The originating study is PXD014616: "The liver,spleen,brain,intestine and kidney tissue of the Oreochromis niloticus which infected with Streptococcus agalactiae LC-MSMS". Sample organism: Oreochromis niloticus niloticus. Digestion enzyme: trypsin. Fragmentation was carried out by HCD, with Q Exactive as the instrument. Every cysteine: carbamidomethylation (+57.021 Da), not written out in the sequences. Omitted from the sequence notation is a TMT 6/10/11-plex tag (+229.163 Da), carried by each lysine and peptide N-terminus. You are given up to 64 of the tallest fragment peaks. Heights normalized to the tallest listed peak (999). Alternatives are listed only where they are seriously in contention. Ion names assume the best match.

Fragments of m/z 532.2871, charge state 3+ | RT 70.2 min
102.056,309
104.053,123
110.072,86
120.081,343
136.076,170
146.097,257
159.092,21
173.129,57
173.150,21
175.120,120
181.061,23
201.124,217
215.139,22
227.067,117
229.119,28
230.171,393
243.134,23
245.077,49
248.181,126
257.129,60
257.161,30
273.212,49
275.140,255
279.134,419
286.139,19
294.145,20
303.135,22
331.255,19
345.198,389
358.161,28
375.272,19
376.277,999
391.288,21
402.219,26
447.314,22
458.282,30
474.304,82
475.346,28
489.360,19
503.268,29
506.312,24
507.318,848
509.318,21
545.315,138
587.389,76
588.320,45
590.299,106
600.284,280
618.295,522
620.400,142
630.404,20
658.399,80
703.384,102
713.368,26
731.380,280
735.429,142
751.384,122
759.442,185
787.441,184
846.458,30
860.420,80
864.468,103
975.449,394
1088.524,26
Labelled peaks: 376.28 y1 | 507.32 y2 | 620.40 y3 | 735.43 y4 | 864.47 y5 | 345.20 b1 | 402.22 b2 | 618.30 b4 | 731.38 b5 | 860.42 b6 | 975.45 b7 | 1088.52 b8 | 846.46 y5-H2O | 600.28 b4-H2O | 713.37 b5-H2O | 503.27 a3 | 590.30 a4 | 703.38 a5 | 173.13 internal-SL-CO | 201.12 internal-SL | 215.14 internal-LE-CO | 227.07 internal-ED-H2O | 229.12 internal-DL | 243.13 internal-LE | 245.08 internal-ED | 358.16 internal-LED | 102.06 immonium E | 104.05 immonium M | 230.17 cleaved tag
Best hit: DGESLEDLMK (99%)
Chemical formula: C62[13C]8H117N13[15N]2O24S; Precursor mass error: +4.3 ppm; Share of listed intensity explained: 65%; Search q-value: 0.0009; From protein: Lymphocyte cytosolic protein 1 (L-plastin) (LCP1, A0A669DPK6); Protein's organism: Oreochromis niloticus; Order not shown by the fragments: E3-S4